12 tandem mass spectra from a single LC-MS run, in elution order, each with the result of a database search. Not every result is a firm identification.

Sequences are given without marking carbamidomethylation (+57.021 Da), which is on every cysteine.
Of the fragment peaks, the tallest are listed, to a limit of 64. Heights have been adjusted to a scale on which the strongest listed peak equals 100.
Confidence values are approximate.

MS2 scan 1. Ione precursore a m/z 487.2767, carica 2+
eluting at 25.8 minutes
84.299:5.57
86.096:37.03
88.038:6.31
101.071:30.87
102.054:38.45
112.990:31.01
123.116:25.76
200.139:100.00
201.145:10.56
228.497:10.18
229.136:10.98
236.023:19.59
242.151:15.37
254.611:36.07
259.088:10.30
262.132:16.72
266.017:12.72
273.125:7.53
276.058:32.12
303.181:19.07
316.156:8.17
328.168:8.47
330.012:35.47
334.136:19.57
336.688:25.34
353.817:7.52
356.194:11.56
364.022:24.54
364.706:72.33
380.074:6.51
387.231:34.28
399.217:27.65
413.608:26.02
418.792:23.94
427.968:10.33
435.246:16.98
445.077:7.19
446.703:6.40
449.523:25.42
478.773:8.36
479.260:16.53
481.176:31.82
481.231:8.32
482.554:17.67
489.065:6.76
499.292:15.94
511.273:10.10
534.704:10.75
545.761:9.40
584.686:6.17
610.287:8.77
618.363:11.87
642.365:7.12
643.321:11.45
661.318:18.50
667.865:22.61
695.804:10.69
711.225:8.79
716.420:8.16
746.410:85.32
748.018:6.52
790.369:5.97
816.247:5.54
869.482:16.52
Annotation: no ion series assigned
Suggested sequence: no reliable match

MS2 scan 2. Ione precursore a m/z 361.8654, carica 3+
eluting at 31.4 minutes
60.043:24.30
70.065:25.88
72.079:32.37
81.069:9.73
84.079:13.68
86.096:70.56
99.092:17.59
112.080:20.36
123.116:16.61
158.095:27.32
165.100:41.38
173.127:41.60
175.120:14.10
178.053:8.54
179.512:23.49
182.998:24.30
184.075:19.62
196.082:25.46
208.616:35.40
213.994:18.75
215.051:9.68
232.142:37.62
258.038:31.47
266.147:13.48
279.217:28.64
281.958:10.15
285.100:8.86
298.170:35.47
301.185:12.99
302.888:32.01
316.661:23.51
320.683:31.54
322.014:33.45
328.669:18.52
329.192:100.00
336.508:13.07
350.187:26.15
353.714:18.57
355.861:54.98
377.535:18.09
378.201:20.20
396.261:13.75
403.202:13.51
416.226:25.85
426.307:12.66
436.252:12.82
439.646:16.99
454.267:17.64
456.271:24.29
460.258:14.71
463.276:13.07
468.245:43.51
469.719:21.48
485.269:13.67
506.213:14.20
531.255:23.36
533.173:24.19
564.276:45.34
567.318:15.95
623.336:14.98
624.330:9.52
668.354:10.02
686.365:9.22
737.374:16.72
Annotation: no ion series assigned
Suggested sequence: no confident match

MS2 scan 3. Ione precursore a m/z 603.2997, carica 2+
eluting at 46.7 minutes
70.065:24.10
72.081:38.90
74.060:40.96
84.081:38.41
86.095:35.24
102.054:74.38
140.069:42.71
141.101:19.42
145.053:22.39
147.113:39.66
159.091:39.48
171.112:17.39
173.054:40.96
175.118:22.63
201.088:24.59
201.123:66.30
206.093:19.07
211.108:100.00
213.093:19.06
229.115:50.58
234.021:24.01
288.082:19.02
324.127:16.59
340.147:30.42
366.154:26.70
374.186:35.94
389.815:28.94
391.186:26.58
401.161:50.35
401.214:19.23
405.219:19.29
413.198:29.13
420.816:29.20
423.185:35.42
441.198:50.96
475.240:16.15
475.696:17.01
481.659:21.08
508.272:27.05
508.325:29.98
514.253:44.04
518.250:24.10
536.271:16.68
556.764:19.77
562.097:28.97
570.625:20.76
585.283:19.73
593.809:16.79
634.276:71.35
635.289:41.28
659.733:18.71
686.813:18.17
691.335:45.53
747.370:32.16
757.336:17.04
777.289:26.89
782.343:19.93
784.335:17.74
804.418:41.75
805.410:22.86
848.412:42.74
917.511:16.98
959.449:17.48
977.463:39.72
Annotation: no ion series assigned
Suggested sequence: no peptide assigned

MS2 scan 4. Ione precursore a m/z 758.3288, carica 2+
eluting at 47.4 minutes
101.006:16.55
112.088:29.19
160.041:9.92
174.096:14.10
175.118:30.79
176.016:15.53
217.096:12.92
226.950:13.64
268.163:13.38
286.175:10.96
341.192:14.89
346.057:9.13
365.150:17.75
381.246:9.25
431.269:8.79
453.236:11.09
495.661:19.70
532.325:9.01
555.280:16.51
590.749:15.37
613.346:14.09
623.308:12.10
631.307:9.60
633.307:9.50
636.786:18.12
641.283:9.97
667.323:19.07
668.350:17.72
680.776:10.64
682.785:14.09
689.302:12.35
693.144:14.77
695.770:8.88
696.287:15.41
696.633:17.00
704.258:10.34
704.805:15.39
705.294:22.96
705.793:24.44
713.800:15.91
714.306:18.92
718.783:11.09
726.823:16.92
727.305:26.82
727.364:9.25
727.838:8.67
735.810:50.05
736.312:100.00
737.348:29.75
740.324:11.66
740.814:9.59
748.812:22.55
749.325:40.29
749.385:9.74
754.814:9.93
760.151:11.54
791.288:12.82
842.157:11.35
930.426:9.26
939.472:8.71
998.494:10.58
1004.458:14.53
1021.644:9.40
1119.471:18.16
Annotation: no ion series assigned
Suggested sequence: unknown

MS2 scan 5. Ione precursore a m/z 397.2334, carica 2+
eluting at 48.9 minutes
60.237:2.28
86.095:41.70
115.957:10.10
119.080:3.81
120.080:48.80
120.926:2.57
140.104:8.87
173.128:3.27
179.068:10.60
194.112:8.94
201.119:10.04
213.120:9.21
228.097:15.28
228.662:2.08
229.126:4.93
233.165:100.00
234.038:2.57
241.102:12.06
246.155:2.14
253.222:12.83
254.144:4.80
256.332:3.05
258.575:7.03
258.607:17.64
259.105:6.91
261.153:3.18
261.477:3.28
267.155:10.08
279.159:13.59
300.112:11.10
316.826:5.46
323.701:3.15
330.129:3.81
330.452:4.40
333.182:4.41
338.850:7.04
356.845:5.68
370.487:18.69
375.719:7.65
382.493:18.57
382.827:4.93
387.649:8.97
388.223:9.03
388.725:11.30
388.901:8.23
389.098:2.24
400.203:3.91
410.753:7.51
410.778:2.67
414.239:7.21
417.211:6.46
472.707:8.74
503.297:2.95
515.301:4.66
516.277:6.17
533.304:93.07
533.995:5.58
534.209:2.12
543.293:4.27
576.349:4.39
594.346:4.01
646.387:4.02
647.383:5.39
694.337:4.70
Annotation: y2 246.155; y5 533.304; y5(2+) 267.155; y6 646.387; y6(2+) 323.701; y2-NH3 229.126; y5-NH3 516.277; a2 233.165; p-H2O(2+) 388.223; immonium L/I 86.095; immonium F 120.080
Suggested sequence: FLSLSAR
ID confidence: 45%
Lower-ranked matches: other, 55%

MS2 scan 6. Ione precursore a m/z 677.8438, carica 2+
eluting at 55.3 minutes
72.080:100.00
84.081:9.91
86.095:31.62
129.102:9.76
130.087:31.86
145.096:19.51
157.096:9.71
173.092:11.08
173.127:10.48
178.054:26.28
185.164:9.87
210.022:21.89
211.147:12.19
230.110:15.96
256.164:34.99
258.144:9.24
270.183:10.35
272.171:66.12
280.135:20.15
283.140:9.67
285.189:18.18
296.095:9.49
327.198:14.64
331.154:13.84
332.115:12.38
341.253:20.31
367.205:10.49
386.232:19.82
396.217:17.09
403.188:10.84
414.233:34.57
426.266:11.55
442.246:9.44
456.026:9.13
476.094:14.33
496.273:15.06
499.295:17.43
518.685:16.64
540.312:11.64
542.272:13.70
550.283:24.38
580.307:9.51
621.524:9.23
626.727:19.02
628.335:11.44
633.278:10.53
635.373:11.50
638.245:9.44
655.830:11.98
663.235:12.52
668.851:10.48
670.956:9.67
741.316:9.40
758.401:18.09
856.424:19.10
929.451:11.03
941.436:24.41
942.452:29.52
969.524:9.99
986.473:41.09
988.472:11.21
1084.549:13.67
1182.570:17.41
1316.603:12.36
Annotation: no ion series assigned
Suggested sequence: none found

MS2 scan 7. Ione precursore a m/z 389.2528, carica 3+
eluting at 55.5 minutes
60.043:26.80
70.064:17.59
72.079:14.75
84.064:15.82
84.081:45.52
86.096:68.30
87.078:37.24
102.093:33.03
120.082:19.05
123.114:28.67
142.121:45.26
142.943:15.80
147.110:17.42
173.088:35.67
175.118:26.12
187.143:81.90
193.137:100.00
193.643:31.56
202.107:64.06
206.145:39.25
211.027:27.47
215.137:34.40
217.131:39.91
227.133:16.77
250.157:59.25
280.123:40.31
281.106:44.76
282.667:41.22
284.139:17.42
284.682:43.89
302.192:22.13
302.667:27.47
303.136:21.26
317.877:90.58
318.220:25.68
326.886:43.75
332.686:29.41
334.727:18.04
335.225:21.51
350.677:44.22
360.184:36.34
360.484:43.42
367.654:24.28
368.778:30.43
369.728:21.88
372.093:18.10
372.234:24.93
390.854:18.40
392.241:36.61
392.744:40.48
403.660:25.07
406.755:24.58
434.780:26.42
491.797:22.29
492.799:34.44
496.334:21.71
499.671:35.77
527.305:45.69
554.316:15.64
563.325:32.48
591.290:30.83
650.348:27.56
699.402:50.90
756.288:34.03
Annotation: no ion series assigned
Suggested sequence: unidentified

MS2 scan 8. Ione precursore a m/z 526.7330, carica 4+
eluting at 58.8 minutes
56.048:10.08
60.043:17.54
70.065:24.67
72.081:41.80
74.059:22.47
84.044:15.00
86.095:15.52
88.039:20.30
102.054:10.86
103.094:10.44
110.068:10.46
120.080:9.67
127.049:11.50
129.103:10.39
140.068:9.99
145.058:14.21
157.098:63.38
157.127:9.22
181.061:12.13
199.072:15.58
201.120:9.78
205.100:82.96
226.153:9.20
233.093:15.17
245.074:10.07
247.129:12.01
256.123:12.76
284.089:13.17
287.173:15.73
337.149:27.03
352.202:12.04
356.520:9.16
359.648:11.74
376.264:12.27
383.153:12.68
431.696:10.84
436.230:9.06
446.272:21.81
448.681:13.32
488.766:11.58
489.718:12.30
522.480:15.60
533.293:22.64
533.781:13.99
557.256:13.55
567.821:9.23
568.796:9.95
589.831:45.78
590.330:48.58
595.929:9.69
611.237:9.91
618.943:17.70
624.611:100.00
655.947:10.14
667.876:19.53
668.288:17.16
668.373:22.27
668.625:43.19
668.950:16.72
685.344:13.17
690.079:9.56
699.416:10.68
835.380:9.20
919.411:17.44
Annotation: no ion series assigned
Suggested sequence: none found

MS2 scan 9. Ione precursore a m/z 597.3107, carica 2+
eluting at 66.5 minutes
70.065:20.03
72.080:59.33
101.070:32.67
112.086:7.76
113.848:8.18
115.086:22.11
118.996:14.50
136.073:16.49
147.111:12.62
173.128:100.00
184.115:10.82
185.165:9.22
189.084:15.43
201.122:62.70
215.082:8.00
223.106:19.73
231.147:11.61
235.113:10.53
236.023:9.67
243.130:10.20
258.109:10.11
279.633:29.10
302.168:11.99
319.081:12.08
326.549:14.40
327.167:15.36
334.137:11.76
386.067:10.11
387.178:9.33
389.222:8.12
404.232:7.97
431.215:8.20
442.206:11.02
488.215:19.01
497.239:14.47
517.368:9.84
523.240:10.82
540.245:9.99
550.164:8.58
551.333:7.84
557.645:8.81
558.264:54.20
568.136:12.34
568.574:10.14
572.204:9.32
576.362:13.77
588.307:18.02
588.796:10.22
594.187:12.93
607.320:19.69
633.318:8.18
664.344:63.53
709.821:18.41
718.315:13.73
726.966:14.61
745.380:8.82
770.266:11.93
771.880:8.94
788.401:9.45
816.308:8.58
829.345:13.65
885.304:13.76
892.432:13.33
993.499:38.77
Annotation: y5 607.320; y6 664.344; y7(2+) 389.222; y9 993.499; b2 201.122; b3 302.168; a2 173.128; p-H2O(2+) 588.307; p-NH3(2+) 588.796; immonium V 72.080; immonium R-NH3 112.086
Suggested sequence: TVTDLGFGLDR
ID confidence: 65%
Lower-ranked matches: other, 35%

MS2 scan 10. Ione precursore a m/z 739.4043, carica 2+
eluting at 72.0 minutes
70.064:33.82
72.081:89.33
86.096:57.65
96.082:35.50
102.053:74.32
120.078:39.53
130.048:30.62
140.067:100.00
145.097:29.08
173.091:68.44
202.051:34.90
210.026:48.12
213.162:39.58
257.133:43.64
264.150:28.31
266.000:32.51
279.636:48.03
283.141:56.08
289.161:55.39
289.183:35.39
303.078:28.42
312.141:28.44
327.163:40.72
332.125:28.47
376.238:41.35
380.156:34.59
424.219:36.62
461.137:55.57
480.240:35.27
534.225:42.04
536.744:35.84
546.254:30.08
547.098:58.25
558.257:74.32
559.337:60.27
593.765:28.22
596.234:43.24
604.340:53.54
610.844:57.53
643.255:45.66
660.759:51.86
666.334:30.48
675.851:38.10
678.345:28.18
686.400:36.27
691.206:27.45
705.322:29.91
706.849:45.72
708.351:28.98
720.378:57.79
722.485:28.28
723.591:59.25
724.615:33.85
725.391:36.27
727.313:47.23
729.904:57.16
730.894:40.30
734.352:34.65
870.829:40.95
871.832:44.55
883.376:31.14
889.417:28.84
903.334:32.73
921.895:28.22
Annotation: no ion series assigned
Suggested sequence: none found

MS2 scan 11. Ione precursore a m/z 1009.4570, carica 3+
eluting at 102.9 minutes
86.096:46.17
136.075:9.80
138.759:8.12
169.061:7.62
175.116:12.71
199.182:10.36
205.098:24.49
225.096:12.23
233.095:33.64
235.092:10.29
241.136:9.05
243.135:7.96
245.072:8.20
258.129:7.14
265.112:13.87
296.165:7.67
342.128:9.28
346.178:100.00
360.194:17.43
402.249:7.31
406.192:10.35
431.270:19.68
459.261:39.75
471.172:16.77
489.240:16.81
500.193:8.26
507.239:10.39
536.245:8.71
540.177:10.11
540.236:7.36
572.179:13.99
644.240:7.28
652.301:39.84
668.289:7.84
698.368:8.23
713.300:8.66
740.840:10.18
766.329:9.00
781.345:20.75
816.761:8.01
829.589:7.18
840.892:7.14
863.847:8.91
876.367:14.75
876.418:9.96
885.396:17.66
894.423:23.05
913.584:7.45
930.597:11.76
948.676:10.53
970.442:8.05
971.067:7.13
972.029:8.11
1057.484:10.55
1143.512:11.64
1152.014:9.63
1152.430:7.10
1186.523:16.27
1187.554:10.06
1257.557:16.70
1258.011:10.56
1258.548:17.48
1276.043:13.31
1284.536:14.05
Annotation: no ion series assigned
Suggested sequence: unknown

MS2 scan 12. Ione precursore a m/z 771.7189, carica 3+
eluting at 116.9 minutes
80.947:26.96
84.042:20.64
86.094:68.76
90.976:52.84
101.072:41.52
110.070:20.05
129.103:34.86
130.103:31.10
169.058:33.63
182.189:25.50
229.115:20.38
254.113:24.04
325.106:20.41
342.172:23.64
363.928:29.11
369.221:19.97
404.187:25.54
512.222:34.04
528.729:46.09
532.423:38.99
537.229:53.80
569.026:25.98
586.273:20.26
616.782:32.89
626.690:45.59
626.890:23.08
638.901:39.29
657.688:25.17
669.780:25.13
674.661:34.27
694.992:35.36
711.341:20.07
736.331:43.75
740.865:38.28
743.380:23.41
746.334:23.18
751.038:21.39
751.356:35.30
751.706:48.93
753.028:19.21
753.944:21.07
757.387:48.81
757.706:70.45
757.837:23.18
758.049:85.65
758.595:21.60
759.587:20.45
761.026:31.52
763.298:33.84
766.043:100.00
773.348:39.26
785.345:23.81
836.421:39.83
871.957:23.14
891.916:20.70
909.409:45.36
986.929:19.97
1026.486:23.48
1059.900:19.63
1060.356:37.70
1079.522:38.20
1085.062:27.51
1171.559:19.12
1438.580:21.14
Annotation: no ion series assigned
Suggested sequence: none found

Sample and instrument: This one is from Haloferax mediterranei ATCC 33500. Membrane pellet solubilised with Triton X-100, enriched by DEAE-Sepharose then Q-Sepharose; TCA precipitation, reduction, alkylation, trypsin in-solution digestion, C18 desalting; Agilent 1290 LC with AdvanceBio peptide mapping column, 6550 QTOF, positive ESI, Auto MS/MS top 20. The sample: strain: R-4 (ATCC 33500); material: membrane fraction (detergent micelles); genotype: wild type; treatment: anaerobic with 50 mM nitrate (denitrifying); time: 6 days anaerobic incubation; medium: 20% salt water with 0.5% yeast extract; extract: Triton X-100 solubilised membrane proteins; method: reversed-phase peptide LC, positive ESI QTOF, Auto MS/MS. Proteolysis: trypsin. MS2 fragmentation method: CID.